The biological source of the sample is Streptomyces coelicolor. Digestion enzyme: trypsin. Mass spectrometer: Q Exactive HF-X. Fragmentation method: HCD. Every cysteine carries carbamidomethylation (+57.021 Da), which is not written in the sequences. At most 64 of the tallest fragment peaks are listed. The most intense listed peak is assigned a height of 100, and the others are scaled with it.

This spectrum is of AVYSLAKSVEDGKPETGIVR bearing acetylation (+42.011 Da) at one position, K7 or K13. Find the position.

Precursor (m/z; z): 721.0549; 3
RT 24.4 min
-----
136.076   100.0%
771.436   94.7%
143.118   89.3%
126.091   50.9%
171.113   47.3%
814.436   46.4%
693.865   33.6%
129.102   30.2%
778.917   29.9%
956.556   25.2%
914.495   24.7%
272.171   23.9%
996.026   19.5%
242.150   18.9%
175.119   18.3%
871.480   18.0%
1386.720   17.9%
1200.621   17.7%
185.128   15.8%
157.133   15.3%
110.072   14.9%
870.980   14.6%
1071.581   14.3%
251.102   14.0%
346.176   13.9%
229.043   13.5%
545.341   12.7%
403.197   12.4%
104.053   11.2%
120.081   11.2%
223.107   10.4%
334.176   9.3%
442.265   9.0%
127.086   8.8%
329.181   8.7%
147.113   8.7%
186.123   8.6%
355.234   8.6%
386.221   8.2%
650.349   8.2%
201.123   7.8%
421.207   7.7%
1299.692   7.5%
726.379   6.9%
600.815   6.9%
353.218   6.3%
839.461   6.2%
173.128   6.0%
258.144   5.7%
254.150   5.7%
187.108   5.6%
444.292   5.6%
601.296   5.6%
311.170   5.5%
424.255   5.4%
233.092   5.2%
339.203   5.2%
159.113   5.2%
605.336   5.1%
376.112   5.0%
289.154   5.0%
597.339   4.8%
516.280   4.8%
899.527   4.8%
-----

Modified at K7: AVYSLAK(+42.01)SVEDGKPETGIVR. ion(s): y13++ at 693.865, y9 at 956.556 and y13 at 1386.720 | fits: K7 | does not fit: K13.

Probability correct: 99%
Identified fragments: 136.076 Imm-Y, 771.436 y7, 143.118 a2, 126.091 Imm-K(ac)-NH3, 171.113 b2, 814.436 y15++, 693.865 y13++, 778.917 y14++, 956.556 y9, 914.495 y17++, 996.026 y18++, 242.150 int. AK(+42.01), 175.119 y1, 871.480 y16++ isotope, 1386.720 y13, 1200.621 y11, 185.128 int. LA, 157.133 int. LA-CO, 870.980 y16++, 1071.581 y10, 251.102 int. YS, 545.341 y5, 403.197 b4-H2O, 223.107 int. YS-CO, 334.176 b3, 442.265 int. SLAK(+42.01), 329.181 y6-NH3++, 186.123 int. GK, 355.234 int. LAK(+42.01), 386.221 y7++, 650.349 y12++, 201.123 int. SL, 421.207 b4, 1299.692 y12, 600.815 y11++, 173.128 int. SL-CO, 258.144 int. K(+42.01)S, 187.108 int. SV, 444.292 y4, 233.092 int. YS-H2O, 159.113 int. SV-CO, 605.336 b6, 516.280 b5-H2O, 899.527 y8